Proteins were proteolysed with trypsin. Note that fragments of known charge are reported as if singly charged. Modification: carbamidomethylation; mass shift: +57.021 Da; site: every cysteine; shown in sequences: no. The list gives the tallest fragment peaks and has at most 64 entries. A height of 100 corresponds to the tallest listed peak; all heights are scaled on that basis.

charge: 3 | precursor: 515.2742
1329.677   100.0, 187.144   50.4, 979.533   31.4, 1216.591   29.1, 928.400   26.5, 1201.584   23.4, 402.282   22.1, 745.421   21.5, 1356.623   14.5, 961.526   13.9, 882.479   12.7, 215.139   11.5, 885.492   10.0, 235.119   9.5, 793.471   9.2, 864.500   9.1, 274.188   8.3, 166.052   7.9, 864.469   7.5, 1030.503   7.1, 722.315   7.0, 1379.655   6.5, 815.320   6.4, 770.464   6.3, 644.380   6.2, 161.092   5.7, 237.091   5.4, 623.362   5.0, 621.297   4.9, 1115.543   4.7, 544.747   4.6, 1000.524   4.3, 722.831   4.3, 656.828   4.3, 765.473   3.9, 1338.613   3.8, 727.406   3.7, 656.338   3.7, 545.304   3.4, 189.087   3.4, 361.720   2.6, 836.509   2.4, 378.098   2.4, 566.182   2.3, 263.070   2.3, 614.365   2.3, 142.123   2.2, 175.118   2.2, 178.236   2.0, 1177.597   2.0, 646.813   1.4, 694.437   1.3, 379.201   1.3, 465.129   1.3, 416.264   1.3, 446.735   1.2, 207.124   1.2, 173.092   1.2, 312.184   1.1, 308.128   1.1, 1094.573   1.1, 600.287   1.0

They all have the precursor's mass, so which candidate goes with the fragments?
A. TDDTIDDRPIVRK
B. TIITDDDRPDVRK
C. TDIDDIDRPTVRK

Answer: B
The number of matched b and y ions is 2 for A, 9 for B and 2 for C.

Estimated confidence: 99%
Matched peaks: 402.28: y3 | 614.37: y5 | 770.46: y6 | 885.49: y7 | 1000.52: y8 | 1115.54: y9 | 1216.59: y10 | 1329.68: y11 | 215.14: b2 | 600.29: y10-NH3++ | 656.34: y11-H2O++ | 656.83: y11-NH3++ | 187.14: a2